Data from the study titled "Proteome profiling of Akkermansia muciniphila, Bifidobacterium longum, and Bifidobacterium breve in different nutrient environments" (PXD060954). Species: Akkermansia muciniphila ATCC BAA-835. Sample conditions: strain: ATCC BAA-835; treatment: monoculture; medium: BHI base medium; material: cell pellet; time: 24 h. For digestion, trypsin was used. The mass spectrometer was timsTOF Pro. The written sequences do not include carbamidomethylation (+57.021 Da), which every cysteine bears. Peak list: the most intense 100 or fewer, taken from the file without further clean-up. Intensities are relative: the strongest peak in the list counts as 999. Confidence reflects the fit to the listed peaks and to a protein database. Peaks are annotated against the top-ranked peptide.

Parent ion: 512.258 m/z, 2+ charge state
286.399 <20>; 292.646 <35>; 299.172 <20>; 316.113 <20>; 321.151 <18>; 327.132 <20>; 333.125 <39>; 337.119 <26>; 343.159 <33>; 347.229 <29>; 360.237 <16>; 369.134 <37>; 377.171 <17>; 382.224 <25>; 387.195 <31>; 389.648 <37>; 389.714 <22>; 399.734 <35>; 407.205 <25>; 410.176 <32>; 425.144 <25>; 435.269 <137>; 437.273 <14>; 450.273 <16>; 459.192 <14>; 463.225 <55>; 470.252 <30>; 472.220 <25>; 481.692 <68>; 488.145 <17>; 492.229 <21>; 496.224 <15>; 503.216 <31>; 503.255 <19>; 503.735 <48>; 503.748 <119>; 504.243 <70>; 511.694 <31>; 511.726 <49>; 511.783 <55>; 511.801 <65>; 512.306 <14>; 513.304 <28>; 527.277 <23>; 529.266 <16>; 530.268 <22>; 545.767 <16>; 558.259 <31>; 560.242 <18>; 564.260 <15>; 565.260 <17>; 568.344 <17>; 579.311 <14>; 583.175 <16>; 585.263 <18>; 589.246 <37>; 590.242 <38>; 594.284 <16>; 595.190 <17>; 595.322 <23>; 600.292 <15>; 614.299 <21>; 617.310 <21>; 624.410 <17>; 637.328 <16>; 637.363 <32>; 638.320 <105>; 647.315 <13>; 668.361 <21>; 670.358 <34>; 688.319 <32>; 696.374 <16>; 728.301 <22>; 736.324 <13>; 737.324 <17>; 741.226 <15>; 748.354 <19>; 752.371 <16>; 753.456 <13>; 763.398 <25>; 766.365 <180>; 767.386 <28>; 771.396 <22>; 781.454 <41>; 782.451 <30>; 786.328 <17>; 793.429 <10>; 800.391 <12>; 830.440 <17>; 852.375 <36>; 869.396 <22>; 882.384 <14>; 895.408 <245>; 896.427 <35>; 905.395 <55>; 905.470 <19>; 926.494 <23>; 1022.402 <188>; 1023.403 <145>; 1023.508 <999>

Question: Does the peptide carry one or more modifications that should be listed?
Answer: No.

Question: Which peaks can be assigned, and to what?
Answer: 1023.508 = prec, 895.408 = y7, 766.365 = y6, 435.269 = y3, 503.748 = prec-17(2+), 589.246 = b5, 387.195 = b3, 503.255 = prec-18(2+), 748.354 = y6-18, 637.328 = y5, 736.324 = b6

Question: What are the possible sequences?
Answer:
- KEESDFLR | 95%

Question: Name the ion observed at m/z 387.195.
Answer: That's b3 at m/z 387.195, in other words the first 3 residues (KEE), charge 1+.